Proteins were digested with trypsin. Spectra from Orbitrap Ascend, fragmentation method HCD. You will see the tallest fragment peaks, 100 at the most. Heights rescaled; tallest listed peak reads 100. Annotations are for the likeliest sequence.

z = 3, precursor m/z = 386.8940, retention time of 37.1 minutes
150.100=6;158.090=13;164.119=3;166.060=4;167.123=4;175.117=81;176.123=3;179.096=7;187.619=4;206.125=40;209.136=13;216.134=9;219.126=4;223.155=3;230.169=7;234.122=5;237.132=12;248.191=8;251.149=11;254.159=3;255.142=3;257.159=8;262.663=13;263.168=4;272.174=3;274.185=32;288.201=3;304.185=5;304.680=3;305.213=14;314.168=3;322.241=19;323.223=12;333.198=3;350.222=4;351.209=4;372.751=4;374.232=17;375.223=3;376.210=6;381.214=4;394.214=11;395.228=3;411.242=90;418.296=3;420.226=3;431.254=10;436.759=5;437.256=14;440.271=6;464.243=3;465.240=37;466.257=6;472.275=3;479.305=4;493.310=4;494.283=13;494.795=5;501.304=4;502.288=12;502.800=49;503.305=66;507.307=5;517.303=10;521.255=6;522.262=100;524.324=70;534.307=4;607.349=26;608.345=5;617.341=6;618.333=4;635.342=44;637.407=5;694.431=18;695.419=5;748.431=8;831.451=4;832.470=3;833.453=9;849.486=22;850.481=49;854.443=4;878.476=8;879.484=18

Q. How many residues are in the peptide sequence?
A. 7 residues long.

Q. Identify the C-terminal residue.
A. That is arginine (R).

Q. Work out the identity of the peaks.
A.
175.117	y1
274.185	y2
411.242	y3
206.125	y3++
524.324	y4
262.663	y4++
637.407	y5
694.431	y6
465.240	b1
522.262	b2
635.342	b3
748.431	b4
158.090	y1-NH3
257.159	y2-NH3
394.214	y3-NH3
617.341	b3-H2O
607.349	a3
381.214	parent-NH3+++
209.136	int(HV-CO)
223.155	int(IH-CO)
237.132	int(HV)
251.149	int(IH)
305.213	intact tag
176.123	y1 13C

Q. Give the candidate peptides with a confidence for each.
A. (tmtpro)-C(cam)GIIHVR - 0.99

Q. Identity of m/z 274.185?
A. Ion: y2. m/z: 274.185. Corresponds to the last 2 residues (VR), charge 1+.

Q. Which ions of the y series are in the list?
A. y1, y2, y3, y4, y5 and y6.

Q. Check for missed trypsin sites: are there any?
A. Zero.